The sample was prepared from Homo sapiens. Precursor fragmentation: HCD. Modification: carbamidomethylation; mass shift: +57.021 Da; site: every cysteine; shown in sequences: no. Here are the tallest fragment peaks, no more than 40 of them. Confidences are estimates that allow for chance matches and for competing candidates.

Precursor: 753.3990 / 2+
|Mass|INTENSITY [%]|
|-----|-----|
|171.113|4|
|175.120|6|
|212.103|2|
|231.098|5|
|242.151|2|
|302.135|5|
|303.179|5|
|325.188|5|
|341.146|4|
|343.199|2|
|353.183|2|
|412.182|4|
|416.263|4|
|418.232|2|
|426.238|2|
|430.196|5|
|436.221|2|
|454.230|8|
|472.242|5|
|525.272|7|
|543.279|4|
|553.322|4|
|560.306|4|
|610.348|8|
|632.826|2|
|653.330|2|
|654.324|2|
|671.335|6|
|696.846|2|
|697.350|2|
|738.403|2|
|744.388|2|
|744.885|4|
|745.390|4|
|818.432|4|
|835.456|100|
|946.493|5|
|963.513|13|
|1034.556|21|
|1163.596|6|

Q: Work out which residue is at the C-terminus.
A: R, that is, arginine.

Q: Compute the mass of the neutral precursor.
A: Taking the proton mass 1.00728 off the m/z and then multiplying by 2 gives 1504.783 Da.

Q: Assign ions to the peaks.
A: 175.12 y(1), 303.18 y(2), 416.26 y(3), 553.32 y(4), 610.35 y(5), 738.40 y(6), 835.46 y(7), 418.23 y(7)^2+, 963.51 y(8), 1034.56 y(9), 1163.60 y(10), 632.83 y(11)^2+, 171.11 b(2), 242.15 b(3), 343.20 b(4), 472.24 b(5), 543.28 b(6), 671.34 b(7), 818.43 y(7)-17, 946.49 y(8)-17, 325.19 b(4)-18, 454.23 b(5)-18, 525.27 b(6)-18, 653.33 b(7)-18, 744.39 prec-18^2+, 744.89 prec-17^2+, 231.10 internal TE, 302.14 internal ATE, 430.20 internal TEAQ, 745.39 prec-17^2+ M+1

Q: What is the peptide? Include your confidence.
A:
1) LGATEAQPQGHLQR | 99%

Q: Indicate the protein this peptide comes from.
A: Class A basic helix-loop-helix protein 15 (BHLHA15, Q7RTS1), residues 164 to 177.

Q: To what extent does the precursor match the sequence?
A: We calculate m/z 753.3946, so the error is +5.8 ppm.

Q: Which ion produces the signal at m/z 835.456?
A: At m/z 835.456 the ion is y(7), which denotes the last 7 residues (PQGHLQR), charge 1+.